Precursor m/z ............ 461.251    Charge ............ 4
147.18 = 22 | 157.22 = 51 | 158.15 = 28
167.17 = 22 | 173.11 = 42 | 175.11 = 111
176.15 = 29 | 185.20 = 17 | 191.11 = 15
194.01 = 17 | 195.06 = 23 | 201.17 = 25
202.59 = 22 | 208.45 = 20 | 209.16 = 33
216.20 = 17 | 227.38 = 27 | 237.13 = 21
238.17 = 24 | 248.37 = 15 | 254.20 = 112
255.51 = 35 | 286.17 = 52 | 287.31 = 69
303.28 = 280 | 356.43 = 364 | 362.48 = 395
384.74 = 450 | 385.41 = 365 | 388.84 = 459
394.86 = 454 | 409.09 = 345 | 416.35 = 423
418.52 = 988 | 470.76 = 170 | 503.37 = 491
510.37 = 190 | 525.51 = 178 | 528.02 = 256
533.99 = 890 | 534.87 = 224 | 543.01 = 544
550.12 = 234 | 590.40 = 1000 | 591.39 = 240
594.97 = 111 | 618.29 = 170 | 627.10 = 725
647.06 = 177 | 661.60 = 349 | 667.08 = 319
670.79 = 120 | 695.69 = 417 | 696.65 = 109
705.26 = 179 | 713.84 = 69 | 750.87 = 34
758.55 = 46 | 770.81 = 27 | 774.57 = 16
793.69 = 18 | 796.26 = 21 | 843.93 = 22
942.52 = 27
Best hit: [Carbamidomethyl]-RPAQPHRPSPASSLQR, 60%
Measured neutral mass: 1840.975 Da
What each peak is: y1-H2O at 157.22; y1 at 175.11; y2-NH3 at 286.17; y2 at 303.28; b9^3 at 362.48; b10^3 at 394.86; y3 at 416.35; b11^3 at 418.52; y4 at 503.37; b4 at 510.37; b9-H2O^2 at 533.99; b9^2 at 543.01; y10^2 at 550.12; y5 at 590.40; b11^2 at 627.10; y6 or b12-H2O^2 at 661.60; y12^2 at 667.08; b12^2 at 670.79; b13-H2O^2 or b13-NH3^2 at 705.26; y7 at 758.55; y9 at 942.52

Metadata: The material is from Homo sapiens. Proteolysis: trypsin. The instrument in this experiment was LTQ Orbitrap Velos. Fragment tolerance: 0.5 m/z.